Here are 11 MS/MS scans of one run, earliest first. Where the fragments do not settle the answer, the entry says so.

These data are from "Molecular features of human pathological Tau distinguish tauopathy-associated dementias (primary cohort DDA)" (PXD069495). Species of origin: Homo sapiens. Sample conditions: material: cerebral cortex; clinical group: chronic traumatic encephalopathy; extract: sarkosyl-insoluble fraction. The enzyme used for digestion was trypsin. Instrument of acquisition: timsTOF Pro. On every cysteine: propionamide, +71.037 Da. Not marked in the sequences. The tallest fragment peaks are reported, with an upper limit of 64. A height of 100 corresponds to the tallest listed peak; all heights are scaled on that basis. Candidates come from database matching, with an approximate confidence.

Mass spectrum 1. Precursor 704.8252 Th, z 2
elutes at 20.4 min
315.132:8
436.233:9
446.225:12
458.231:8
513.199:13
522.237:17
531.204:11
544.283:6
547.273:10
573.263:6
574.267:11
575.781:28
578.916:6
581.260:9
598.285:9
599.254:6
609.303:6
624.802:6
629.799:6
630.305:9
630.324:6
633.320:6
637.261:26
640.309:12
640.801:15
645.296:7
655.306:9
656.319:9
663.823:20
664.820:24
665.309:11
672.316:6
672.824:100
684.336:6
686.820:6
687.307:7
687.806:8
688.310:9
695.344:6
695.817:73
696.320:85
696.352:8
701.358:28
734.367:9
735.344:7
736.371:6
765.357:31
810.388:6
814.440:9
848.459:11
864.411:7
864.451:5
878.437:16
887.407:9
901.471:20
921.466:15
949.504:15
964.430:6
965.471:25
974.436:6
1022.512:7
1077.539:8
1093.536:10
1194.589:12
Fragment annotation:
522.237 → y4
637.261 → y5
765.357 → y6
878.437 → y7
965.471 → y8
1093.536 → y9
547.273 → y9²⁺
575.781 → y10²⁺
640.309 → y11²⁺
531.204 → b5
887.407 → b8
573.263 → y5-CH4SO
701.358 → y6-CH4SO
814.440 → y7-CH4SO
901.471 → y8-CH4SO
513.199 → b5-H2O
672.824 → precursor-CH4SO²⁺
695.817 → precursor-H2O²⁺
696.320 → precursor-NH3²⁺
315.132 → int(EGQ)
Call: EEGQSLKDEM(ox)AR
Chance of being right: 0.99
Precursor error: +4.1 ppm

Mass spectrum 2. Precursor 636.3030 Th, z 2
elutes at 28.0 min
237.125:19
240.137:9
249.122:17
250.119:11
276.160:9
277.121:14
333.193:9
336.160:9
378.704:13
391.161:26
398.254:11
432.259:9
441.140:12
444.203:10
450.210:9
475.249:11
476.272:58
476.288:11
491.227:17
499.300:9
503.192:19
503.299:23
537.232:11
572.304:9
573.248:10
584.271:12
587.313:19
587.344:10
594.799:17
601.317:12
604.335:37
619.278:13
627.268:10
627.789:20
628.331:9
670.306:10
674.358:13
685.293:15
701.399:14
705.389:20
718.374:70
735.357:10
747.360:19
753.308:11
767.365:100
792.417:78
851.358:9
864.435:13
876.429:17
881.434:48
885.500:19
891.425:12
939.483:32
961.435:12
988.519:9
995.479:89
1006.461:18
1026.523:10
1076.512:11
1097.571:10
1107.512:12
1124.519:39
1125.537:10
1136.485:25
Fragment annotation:
276.160 → y2
476.272 → y4
604.335 → y5
718.374 → y6
881.434 → y7
995.479 → y8
1124.519 → y9
277.121 → b2
391.161 → b3
587.313 → y5-NH3
1107.512 → y9-NH3
249.122 → a2
627.789 → precursor-NH3²⁺
Call: FENYNQSLEK
Chance of being right: 0.99
Precursor error: +6.7 ppm

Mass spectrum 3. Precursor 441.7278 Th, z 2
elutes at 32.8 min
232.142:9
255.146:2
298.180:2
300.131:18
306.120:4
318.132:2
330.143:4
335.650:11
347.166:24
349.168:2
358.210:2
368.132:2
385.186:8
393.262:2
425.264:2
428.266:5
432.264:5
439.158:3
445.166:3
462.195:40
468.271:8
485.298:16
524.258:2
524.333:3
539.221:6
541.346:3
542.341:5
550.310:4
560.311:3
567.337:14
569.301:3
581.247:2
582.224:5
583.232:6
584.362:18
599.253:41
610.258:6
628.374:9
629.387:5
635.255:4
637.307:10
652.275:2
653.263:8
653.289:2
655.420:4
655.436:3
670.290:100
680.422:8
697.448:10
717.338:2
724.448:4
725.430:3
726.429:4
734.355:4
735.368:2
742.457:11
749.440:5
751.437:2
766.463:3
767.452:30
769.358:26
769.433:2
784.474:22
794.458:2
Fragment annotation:
232.142 → y2
347.166 → y3
462.195 → y4
599.253 → y5
300.131 → y5²⁺
670.290 → y6
335.650 → y6²⁺
769.358 → y7
385.186 → y7²⁺
330.143 → y3-NH3
445.166 → y4-NH3
581.247 → y5-H2O
582.224 → y5-NH3
652.275 → y6-H2O
653.263 → y6-NH3
439.158 → int(AHDD)
Call: IVAHDDGR
Chance of being right: 0.99
Precursor error: +6.2 ppm

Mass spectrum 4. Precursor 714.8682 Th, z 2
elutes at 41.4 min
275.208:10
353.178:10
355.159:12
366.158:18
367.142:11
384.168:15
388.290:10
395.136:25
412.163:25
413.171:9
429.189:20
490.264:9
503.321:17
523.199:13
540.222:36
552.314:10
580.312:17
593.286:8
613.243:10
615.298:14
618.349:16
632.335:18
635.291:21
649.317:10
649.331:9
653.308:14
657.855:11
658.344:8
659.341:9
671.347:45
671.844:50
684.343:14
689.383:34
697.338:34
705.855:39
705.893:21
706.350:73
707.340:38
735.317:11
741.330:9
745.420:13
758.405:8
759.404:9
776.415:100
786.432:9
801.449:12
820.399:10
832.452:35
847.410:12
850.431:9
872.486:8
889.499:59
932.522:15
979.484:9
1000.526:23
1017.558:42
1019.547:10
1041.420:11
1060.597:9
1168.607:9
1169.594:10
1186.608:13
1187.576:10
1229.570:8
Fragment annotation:
275.208 → y2
388.290 → y3
503.321 → y4
618.349 → y5
689.383 → y6
776.415 → y7
889.499 → y8
1017.558 → y9
412.163 → b3
540.222 → b4
653.308 → b5
1041.420 → b9
758.405 → y7-H2O
872.486 → y8-NH3
1000.526 → y9-NH3
1186.608 → y10-NH3
395.136 → b3-NH3
523.199 → b4-NH3
635.291 → b5-H2O
384.168 → a3
705.855 → precursor-H2O²⁺
706.350 → precursor-NH3²⁺
Call: N(-nh3)QWQLSADDLKK
Chance of being right: 0.25
Other contenders: NQ(-nh3)WQLSADDLKK (confidence 0.15); NQWQ(-nh3)LSADDLKK (confidence 0.05)

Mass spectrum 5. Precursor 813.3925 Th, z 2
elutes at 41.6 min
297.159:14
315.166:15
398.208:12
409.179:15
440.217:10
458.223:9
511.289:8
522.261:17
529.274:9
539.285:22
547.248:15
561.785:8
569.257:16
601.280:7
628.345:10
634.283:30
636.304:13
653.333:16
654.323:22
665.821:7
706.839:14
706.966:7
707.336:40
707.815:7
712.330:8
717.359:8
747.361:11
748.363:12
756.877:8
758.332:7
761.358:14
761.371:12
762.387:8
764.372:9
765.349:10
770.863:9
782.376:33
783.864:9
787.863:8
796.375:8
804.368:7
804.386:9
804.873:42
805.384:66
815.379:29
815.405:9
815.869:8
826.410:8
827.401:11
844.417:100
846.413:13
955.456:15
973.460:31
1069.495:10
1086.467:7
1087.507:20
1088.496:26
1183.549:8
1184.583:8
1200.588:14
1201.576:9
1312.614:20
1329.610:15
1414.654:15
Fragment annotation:
547.248 → y4
634.283 → y5
747.361 → y6
844.417 → y7
973.460 → y8
1087.507 → y9
1200.588 → y10
706.839 → y12²⁺
315.166 → b3
539.285 → b5
653.333 → b6
782.376 → b7
826.410 → y7-H2O
827.401 → y7-NH3
955.456 → y8-H2O
1069.495 → y9-H2O
1183.549 → y10-NH3
297.159 → b3-H2O
409.179 → b4-NH3
522.261 → b5-NH3
636.304 → b6-NH3
765.349 → b7-NH3
511.289 → a5
804.386 → precursor-H2O²⁺
804.873 → precursor-NH3²⁺
440.217 → int(TE(-h2o)LN)
Call: NVTE(-h2o)LNEPLSNEER
Chance of being right: 0.65
Other contenders: NVT(-h2o)ELNEPLSNEER (confidence 0.20)

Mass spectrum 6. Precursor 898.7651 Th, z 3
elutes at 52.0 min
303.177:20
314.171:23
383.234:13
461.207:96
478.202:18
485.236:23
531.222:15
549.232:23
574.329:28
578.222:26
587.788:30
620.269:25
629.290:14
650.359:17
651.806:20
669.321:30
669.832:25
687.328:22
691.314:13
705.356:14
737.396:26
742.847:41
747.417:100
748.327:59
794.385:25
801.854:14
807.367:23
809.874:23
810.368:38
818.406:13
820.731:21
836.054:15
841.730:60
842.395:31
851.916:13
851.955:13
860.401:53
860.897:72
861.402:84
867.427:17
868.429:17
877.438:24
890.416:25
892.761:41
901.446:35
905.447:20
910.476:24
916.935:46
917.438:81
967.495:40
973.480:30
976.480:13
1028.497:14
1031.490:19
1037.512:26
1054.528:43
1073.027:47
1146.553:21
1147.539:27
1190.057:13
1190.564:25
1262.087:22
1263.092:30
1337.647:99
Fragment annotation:
574.329 → y6
737.396 → y7
587.788 → y11²⁺
651.806 → y12²⁺
687.328 → y13²⁺
809.874 → y15²⁺
860.401 → y16²⁺
916.935 → y17²⁺
973.480 → y18²⁺
1037.512 → y19²⁺
1073.027 → y20²⁺
1146.553 → y21²⁺
1190.057 → y22²⁺
1262.087 → y24²⁺
841.730 → y24³⁺
549.232 → b6
620.269 → b7
748.327 → b8
861.402 → b9
1028.497 → y19-H2O²⁺
485.236 → b6-CH4SO
531.222 → b6-H2O
892.761 → precursor-NH3³⁺
810.368 → y15²⁺ M+1
860.897 → y16²⁺ M+1
917.438 → y17²⁺ M+1
1190.564 → y22²⁺ M+1
Call: AVGSSM(ox)AQLLTCAAQGNEHYTGVAAR as its M+1 isotope
Chance of being right: 0.99

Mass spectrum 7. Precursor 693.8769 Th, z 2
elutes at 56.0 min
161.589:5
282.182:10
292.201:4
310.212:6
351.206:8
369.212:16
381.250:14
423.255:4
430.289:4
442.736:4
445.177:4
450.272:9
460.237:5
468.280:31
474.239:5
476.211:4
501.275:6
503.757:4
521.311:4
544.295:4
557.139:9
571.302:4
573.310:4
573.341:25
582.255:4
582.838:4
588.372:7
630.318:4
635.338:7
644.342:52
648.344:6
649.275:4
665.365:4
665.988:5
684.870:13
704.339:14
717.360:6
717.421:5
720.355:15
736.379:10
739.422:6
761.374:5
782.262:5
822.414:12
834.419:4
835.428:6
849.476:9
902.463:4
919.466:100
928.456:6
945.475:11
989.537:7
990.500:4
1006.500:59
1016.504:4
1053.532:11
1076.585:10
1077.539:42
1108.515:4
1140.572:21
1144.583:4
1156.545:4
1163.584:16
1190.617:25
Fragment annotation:
648.344 → y6
822.414 → y8
919.466 → y9
460.237 → y9²⁺
1006.500 → y10
503.757 → y10²⁺
1077.539 → y11
1190.617 → y12
644.342 → y13²⁺
310.212 → b3
381.250 → b4
468.280 → b5
635.338 → y13-H2O²⁺
292.201 → b3-H2O
450.272 → b5-H2O
684.870 → precursor-H2O²⁺
282.182 → int(PLA)
369.212 → int(PLAS)
Call: VPLASPSSMSAALR
Chance of being right: 0.99
Precursor error: +4.0 ppm

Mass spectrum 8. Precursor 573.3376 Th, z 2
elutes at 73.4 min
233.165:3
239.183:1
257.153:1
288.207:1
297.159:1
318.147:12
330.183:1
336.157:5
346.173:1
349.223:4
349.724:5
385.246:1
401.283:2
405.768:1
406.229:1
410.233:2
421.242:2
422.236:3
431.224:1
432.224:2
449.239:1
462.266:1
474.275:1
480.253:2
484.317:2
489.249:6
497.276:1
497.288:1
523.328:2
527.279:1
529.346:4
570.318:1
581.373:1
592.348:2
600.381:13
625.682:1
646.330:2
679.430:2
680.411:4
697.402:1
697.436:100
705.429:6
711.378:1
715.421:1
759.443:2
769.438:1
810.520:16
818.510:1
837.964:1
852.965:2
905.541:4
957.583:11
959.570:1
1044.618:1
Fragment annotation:
288.207 → y2
401.283 → y3
529.346 → y4
600.381 → y5
697.436 → y6
349.223 → y6²⁺
810.520 → y7
405.768 → y7²⁺
957.583 → y8
1044.618 → y9
336.157 → b3
449.239 → b4
680.411 → y6-NH3
318.147 → b3-H2O
431.224 → b4-H2O
421.242 → a4
Call: TSFLPAQLLR
Chance of being right: 0.99
Precursor error: +0.2 ppm

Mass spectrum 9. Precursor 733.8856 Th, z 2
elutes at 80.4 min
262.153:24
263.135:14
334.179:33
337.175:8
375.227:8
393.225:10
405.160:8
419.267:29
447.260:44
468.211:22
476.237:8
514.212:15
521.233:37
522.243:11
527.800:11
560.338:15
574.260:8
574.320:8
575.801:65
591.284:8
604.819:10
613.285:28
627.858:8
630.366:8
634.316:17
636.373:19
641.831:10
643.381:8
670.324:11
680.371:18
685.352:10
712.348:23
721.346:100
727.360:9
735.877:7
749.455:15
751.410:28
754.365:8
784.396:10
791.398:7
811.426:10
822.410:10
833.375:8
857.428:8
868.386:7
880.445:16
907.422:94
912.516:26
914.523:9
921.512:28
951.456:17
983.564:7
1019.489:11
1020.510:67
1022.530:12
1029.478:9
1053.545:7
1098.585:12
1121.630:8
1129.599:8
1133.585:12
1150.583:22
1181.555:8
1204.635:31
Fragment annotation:
262.153 → y2
521.233 → y5
634.316 → y6
721.346 → y7
907.422 → y8
1020.510 → y9
1133.585 → y10
1204.635 → y11
263.135 → b2
334.179 → b3
447.260 → b4
560.338 → b5
419.267 → a4
Call: VYAILWSLSGDSR
Chance of being right: 0.99
Precursor error: +0.1 ppm

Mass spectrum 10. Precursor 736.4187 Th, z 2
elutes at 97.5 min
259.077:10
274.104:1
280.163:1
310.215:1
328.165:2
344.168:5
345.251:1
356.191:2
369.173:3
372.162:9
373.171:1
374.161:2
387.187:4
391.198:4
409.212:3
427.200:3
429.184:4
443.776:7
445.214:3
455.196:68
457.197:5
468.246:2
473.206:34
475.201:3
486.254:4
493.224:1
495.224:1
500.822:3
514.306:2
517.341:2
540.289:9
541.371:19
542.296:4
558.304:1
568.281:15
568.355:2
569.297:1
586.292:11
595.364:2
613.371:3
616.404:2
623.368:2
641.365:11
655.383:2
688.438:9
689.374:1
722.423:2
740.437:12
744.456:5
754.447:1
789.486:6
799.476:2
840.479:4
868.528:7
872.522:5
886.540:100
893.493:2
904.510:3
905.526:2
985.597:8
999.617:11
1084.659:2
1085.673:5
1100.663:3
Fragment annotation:
345.251 → y3
541.371 → y5
688.438 → y6
789.486 → y7
886.540 → y8
443.776 → y8²⁺
999.617 → y9
1100.663 → y10
259.077 → b2
372.162 → b3
473.206 → b4
586.292 → b5
868.528 → y8-H2O
409.212 → b4-CH4SO
455.196 → b4-H2O
568.281 → b5-H2O
344.168 → a3
445.214 → a4
542.296 → int(PTFPV)
641.365 → int(PTFPVV)
Call: (pyro)-EM(ox)LTLPTFPVVVK
Chance of being right: 0.75

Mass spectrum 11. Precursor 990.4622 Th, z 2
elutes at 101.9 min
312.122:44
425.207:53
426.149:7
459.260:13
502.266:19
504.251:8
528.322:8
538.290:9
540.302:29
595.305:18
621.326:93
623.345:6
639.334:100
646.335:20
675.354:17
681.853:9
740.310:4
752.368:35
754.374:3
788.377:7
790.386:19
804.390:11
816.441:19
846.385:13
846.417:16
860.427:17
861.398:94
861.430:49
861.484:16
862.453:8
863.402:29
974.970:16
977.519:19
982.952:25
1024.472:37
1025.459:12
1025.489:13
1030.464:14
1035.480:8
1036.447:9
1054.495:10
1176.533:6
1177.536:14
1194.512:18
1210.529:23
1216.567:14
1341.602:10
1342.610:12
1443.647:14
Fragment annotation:
459.260 → y4
675.354 → y6
804.390 → y7
861.398 → y8
1341.602 → y11
312.122 → b3
425.207 → b4
538.290 → b5
639.334 → b6
1176.533 → b10
1177.536 → y10-NH3
621.326 → b6-H2O
1342.610 → y11 M+1
Call: (fo)-GPELLTM(ox)WFGESEANVR
Chance of being right: 0.65
Other contenders: (fo)-GPELLTMW(ox)FGESEANVR (confidence 0.25)